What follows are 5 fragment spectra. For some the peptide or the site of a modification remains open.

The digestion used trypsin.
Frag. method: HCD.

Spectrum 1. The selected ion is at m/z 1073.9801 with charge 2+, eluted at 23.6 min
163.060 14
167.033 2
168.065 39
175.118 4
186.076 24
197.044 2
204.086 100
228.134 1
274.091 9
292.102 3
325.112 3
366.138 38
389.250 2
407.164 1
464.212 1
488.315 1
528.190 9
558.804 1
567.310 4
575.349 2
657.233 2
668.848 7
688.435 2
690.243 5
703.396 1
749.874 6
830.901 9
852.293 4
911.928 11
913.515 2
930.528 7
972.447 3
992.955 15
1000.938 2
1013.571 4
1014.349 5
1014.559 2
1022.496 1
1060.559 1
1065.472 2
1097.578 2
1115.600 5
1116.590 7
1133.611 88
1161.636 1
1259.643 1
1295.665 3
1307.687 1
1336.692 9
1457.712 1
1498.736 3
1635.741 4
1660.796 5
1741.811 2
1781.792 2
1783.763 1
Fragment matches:
175.12  y1 +R
389.25  y3 +TL
488.32  y4 +V
575.35  y5 +S
688.44  y6 +I
168.07  HexNAc-2H2O
186.08  HexNAc-H2O
204.09  HexNAc
366.14  HexHexNAc
528.19  Hex2HexNAc
567.31  Y1²⁺
668.85  Y2²⁺
749.87  Y3²⁺
830.90  Y4²⁺
911.93  Y5²⁺
930.53  Y0
1133.61  Y1
1336.69  Y2
1498.74  Y3
1660.80  Y4
228.13  internal-NI
Best match: QNISVTLR plus an N-glycan near 1216 Da; its composition is open
Certainty: 90%

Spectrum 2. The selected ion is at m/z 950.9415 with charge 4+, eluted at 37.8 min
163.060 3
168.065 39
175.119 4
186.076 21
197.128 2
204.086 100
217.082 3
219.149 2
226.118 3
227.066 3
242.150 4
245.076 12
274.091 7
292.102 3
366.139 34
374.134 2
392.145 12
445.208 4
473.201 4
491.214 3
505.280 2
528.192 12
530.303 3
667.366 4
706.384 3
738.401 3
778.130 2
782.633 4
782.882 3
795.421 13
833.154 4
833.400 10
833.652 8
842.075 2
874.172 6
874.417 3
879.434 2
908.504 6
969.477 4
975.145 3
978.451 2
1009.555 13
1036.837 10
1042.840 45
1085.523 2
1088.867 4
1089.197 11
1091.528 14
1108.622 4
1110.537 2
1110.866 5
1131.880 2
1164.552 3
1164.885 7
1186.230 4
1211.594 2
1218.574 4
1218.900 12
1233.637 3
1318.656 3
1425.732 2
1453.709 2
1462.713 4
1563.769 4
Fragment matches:
175.12  y1 +R
530.30  y4 +NIQ
667.37  y5 +H
738.40  y6 +A
795.42  y7 +G
908.50  y8 +L
1009.56  y9 +T
505.28  y9²⁺
1108.62  y10 +V
245.08  b2 +ED
392.15  b3 +F
491.21  b4 +V
874.42  b24³⁺
227.07  b2-H2O
374.13  b3-H2O
473.20  b4-H2O
217.08  a2
168.07  HexNAc-2H2O
186.08  HexNAc-H2O
204.09  HexNAc
366.14  HexHexNAc
528.19  Hex2HexNAc
833.15  Y2⁴⁺
975.15  Y0³⁺
1042.84  Y1³⁺
1091.53  Y1+Fuc³⁺
1110.54  Y2³⁺
1164.55  Y3³⁺
1218.57  Y4³⁺
1563.77  Y1²⁺
242.15  internal-IQ
833.40  Y2⁴⁺ M+1
833.65  Y2⁴⁺ M+2
1110.87  Y2³⁺ M+1
1164.89  Y3³⁺ M+1
1218.90  Y4³⁺ M+1
Best match: EDFVLTAAHC(cam)WGSNINVTLGAHNIQR carrying about 876 Da of N-glycan of unsettled composition, taking the precursor as the M+1 isotope peak
Certainty: 90%

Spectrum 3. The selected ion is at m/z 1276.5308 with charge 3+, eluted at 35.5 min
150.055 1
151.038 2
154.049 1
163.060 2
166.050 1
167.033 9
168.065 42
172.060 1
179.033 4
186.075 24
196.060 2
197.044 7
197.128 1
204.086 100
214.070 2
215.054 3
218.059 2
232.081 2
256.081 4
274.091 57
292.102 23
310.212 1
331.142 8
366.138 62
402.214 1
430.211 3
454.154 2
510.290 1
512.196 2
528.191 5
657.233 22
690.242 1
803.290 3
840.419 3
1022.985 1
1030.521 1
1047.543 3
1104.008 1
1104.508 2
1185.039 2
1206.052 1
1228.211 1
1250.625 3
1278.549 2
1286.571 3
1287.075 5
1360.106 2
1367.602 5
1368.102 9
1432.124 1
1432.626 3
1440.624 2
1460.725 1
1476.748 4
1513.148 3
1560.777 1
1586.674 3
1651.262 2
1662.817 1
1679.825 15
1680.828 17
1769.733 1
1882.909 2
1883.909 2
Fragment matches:
1047.54  y9
218.06  b2 +C(cam)G
331.14  b3 +L
430.21  b4 +V
1030.52  y9-NH3
402.21  a4
168.07  HexNAc-2H2O
186.08  HexNAc-H2O
204.09  HexNAc
274.09  NeuAc-H2O
292.10  NeuAc
366.14  HexHexNAc
512.20  HexHexNAcFuc
528.19  Hex2HexNAc
657.23  HexHexNAcNeuAc
840.42  Y1²⁺
1022.99  Y3²⁺
1104.01  Y4²⁺
1185.04  Y5²⁺
1476.75  Y0
1679.83  Y1
1882.91  Y2
197.13  internal-VP
310.21  internal-LVP
510.29  internal-PVLAE
1104.51  Y4²⁺ M+1
1680.83  Y1 M+1
1883.91  Y2 M+1
Best match: C(cam)GLVPVLAENYN(HexNAc4Hex5Fuc1NeuAc2)K
Certainty: 90%

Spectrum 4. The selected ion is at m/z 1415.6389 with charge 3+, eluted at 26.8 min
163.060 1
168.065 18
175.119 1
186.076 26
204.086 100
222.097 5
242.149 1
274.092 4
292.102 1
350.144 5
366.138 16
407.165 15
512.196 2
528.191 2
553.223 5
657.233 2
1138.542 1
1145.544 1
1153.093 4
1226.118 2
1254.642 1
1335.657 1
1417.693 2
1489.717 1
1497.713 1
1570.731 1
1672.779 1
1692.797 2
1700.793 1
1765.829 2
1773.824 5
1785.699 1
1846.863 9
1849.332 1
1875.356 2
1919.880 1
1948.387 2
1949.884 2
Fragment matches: no assignments
Best match: unknown

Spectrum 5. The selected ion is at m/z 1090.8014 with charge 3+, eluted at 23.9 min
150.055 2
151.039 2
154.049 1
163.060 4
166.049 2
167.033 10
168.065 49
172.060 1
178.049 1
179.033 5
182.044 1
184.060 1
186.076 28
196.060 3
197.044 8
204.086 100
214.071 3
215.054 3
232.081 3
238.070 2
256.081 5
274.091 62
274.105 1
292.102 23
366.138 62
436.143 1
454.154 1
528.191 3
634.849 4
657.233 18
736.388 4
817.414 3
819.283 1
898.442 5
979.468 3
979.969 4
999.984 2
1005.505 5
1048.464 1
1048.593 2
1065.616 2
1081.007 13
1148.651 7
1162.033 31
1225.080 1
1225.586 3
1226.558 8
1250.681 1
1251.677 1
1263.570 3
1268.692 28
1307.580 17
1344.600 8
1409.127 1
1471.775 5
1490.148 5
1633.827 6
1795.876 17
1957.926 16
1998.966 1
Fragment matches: no assignments
Best match: no peptide assigned